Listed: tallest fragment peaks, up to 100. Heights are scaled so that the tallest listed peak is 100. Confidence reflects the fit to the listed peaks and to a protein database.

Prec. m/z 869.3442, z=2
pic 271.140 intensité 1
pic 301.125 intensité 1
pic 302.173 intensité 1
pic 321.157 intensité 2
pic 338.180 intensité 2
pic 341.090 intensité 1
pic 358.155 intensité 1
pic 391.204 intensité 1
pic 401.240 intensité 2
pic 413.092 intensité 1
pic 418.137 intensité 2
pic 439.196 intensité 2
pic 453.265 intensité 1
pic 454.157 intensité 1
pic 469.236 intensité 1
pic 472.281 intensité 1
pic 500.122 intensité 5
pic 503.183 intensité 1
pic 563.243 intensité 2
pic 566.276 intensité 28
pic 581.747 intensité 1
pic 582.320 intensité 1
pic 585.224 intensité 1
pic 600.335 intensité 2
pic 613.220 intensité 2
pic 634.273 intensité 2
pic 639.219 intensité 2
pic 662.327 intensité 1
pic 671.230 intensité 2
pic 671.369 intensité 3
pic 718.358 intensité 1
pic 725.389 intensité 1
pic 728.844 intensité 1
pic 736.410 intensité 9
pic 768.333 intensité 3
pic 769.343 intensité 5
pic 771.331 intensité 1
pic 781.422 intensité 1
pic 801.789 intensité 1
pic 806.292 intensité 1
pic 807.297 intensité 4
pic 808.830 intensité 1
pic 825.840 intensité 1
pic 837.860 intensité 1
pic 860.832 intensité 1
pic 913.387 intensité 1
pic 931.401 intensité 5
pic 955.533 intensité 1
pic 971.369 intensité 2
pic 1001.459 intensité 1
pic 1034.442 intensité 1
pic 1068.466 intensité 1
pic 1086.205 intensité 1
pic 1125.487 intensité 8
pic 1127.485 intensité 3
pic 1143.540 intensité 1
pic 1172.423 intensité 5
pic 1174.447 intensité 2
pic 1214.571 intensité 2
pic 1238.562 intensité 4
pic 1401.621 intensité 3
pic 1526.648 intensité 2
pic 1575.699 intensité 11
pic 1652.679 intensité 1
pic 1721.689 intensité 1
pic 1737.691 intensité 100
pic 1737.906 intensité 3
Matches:
1. C[Cysteinyl]NYLGHYSDPMYR [0.85]
Modifications: cysteinylation on C1; Chemical formula: C74H104N20O23S3; Theoretical neutral mass: 1736.6745 Da; Matched intensity: 65%; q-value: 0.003; From protein: Thrombospondin-1 (THBS1, P07996); Protein's organism: Homo sapiens
Peak assignments:
  321.157 y2-NH3
  338.180 y2
  500.122 b3
  563.243 y9 2+
  566.276 y4
  613.220 b4
  768.333 y6
  807.297 b6
  860.832 precursor-NH3 2+
  913.387 y7-H2O
  931.401 y7
  1068.466 y8
  1125.487 y9
  1172.423 b9
  1238.562 y10
  1401.621 y11
  1737.691 precursor

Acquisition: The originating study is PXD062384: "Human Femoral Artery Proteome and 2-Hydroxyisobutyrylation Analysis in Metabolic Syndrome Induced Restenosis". The sample was taken from Homo sapiens. Proteolysis: trypsin. The spectra were recorded on timsTOF Pro. Charge deconvolution was applied to those fragments whose charge was readable.